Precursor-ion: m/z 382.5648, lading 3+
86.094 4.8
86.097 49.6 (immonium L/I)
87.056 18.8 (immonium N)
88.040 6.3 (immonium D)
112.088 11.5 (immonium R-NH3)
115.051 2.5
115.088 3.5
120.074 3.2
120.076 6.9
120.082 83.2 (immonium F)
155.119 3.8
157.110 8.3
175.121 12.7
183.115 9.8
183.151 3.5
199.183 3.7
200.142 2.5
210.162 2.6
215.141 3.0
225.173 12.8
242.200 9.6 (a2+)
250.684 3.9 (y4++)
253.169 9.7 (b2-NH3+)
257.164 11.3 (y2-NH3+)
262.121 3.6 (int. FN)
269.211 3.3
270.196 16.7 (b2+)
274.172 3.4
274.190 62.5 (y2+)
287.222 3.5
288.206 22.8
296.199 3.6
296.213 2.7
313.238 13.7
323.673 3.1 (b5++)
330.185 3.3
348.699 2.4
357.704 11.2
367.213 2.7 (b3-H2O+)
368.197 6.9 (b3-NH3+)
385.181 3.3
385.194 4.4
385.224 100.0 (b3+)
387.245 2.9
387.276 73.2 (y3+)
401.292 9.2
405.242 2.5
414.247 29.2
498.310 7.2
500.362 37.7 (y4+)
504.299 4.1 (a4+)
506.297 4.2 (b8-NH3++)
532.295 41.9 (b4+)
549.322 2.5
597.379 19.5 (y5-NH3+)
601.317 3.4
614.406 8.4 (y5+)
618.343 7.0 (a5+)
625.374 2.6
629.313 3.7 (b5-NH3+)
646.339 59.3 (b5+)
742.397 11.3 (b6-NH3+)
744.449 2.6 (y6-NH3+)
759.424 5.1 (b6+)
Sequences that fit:
- RLDFNLIRV - 99%
Modified residues: none
Molecular formula: C52H88N16O13
Intensity explained: 75%
Bond coverage: 6 of 8
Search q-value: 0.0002
Protein: Bifunctional purine biosynthesis protein ATIC (ATIC, P31939)

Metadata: The sample was obtained from Homo sapiens. Experimental condition: run type: fraction series; strain: SK-N-MC expressing HLA-A*02:01; material: cells; health: Ewing sarcoma; treatment: interferon gamma; dose: 100 IU/mL; time: 24 h; extract: HLA class I peptides (bb7.2 immunoprecipitation); fraction: 1. Note that the peptides were measured with no protease digestion. The spectra come from Orbitrap Fusion, and fragmentation was by HCD.